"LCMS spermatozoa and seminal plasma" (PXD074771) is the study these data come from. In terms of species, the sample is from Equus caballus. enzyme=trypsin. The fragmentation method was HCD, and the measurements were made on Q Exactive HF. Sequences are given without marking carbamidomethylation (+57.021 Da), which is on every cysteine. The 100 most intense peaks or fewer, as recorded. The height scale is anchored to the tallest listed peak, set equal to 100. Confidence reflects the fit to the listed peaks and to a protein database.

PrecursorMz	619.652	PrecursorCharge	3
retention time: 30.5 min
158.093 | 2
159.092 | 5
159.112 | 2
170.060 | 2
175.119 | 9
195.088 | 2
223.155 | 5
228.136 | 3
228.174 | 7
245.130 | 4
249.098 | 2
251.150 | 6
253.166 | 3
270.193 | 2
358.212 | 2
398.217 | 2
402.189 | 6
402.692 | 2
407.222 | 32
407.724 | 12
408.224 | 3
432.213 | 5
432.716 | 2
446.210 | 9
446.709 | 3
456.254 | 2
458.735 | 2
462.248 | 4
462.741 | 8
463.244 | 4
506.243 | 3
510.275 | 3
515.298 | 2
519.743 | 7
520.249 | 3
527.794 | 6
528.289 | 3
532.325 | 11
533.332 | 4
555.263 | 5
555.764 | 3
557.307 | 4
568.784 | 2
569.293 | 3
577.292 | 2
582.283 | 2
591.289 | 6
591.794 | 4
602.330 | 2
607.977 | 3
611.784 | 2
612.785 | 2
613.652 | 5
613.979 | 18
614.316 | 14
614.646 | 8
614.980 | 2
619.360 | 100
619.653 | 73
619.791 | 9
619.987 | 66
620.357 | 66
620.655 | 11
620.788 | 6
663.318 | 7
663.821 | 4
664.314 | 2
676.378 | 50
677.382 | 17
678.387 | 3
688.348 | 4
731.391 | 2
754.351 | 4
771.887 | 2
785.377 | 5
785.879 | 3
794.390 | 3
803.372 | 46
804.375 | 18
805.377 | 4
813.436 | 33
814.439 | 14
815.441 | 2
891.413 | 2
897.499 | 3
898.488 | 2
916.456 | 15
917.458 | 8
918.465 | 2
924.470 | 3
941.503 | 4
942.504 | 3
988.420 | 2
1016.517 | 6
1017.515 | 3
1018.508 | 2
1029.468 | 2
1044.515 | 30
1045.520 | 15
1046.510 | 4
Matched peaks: y1-NH3 = 158.093, y1 = 175.119, int. HG = 195.088, int. PF = 245.130, b2-NH3 = 253.166, b2 = 270.193, int. PFL = 358.212, y7-H2O++ = 398.217, b7++ = 402.189, b7++ 13C = 402.692, y7++ = 407.222, y7++ 13C = 407.724, y7++ 13C2 = 408.224, b4 = 456.254, b8++ = 458.735, y8-H2O++ = 462.248, y8-NH3++ = 462.741, y8-NH3++ 13C = 463.244, y4-NH3 = 515.298, y9++ = 527.794, y4 = 532.325, y4 13C = 533.332, b5 = 557.307, b10-H2O++ = 582.283, b10++ = 591.289, b10++ 13C = 591.794, y5-NH3 = 602.330, parent-H2O+++ = 613.652, parent-NH3+++ = 613.979, parent-NH3+++ 13C = 614.316, parent-NH3+++ 13C2 = 614.646, parent-NH3+++ 13C3 = 614.980, parent+++ = 619.653, parent+++ 13C = 619.987, b12++ = 663.318, b12++ 13C = 663.821, y6 = 676.378, y6 13C = 677.382, y6 13C2 = 678.387, b6 = 688.348, b14++ = 785.377, b14++ 13C = 785.879, y14++ = 794.390, b7 = 803.372, b7 13C = 804.375, b7 13C2 = 805.377, y7 = 813.436, y7 13C = 814.439, y7 13C2 = 815.441, b8 = 916.456, b8 13C = 917.458, b8 13C2 = 918.465, y8-NH3 = 924.470, y8 = 941.503, y8 13C = 942.504, a9 = 1016.517, a9 13C = 1017.515, b9 = 1044.515, b9 13C = 1045.520
Assignment: LRGETMDLQHGSPFLR
Posterior probability: 99%
Calculated mass: 1855.9363 Da | Share of listed intensity explained: 67% | Bond coverage: 11 of 15 | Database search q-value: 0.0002 | Taxon: Equus caballus | Observed mass: 1855.934 Da